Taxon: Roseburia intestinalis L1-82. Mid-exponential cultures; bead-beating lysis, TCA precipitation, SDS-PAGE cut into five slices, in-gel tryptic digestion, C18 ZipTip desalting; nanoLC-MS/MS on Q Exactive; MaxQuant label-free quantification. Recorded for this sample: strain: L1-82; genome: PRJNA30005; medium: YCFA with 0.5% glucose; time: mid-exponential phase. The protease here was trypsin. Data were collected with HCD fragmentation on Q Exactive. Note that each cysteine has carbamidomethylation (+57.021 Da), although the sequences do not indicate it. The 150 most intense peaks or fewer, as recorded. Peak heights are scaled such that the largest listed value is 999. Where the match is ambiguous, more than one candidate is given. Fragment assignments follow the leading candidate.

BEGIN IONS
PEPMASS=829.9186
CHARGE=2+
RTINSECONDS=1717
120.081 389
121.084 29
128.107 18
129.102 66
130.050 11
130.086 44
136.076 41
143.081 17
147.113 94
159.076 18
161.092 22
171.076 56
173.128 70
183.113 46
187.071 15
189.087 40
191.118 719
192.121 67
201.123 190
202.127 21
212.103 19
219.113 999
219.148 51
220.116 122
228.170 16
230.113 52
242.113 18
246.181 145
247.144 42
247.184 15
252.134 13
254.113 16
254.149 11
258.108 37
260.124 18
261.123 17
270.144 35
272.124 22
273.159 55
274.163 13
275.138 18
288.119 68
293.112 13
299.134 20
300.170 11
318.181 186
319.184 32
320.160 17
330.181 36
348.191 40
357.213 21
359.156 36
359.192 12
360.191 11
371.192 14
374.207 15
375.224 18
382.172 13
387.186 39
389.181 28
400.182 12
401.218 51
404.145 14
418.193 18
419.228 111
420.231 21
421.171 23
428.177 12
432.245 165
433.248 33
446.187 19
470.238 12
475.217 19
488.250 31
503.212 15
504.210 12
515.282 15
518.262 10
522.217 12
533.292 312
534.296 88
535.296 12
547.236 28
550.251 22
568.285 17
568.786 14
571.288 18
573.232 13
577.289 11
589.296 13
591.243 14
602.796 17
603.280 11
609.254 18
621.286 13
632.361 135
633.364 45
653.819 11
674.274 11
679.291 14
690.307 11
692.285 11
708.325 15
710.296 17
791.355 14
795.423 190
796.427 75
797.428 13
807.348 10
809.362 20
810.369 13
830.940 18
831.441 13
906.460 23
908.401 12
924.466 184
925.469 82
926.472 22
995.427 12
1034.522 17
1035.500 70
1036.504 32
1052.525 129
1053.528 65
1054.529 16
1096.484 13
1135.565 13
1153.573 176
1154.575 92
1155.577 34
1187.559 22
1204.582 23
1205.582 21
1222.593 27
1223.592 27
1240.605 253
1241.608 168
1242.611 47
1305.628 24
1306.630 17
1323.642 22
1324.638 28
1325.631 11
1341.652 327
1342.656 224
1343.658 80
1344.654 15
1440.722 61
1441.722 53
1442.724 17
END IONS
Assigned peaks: y1 147.113, y2 246.181, y3 375.224, y4 432.245, y5 533.292, y6 632.361, y7 795.423, y8 924.466, y9 1052.525, y10 1153.573, y10^2+ 577.289, y11 1240.605, y12 1341.652, y13 1440.722, b2 219.113, b3 318.181, b4 419.228, y1-18 129.102, y1-17 130.086, y2-18 228.170, y3-18 357.213, y5-18 515.282, y8-18 906.460, y9-18 1034.522, y9-17 1035.500, y10-18 1135.565, y10-18^2+ 568.285, y11-18 1222.593, y12-18 1323.642, b3-18 300.170, b4-18 401.218, b5-18 488.250, b6-18 589.296, a2 191.118, int. TG 159.076, int. TS-28 161.092, int. TS-18 171.076, int. VT-28 173.128, int. VT-18 183.113, int. GE 187.071, int. TS 189.087, int. VT 201.123, int. TQ-18 212.103, int. FV-28 219.148, int. TQ 230.113, int. FV 247.144, int. QE 258.108, int. TGE 288.119, int. EY 293.112, int. FVT-18 330.181, int. FVT 348.191, int. TQE 359.156, int. VTGE 387.186, int. TSTQ 418.193, int. QEY 421.171, int. STQE 446.187, int. TQEY 522.217, immonium F 120.081, immonium Y 136.076, immonium F M+1 121.084, a2 M+1 192.121, int. VT M+1 202.127, b2 M+1 220.116, y2 M+1 247.184, b3 M+1 319.184, b4 M+1 420.231, y4 M+1 433.248, y5 M+1 534.296, y5 M+2 535.296, y10-18^2+ M+1 568.786, y6 M+1 633.364, y7 M+1 796.427, y7 M+2 797.428, y8 M+1 925.469, y8 M+2 926.472, y9-17 M+1 1036.504, y9 M+1 1053.528, y9 M+2 1054.529, y10 M+1 1154.575, y10 M+2 1155.577, y11-18 M+1 1223.592, y11 M+1 1241.608, y11 M+2 1242.611, y12-18 M+1 1324.638, y12-18 M+2 1325.631, y12 M+1 1342.656, y12 M+2 1343.658, y12 M+3 1344.654, y13 M+1 1441.722, y13 M+2 1442.724
Interpretation: AFVTSTQEYVTGEVK
ID confidence: 99%
Could also be: none in contention
Calculated mass: 1657.8199 Da | Mass error: +1.6 ppm | Bonds covered: 13 of 14 | Protein: Argininosuccinate synthase (argG, C7GEI5) | Protein's organism: Roseburia intestinalis | Observed mass: 1657.823 Da | Order not shown by the fragments: A1-F2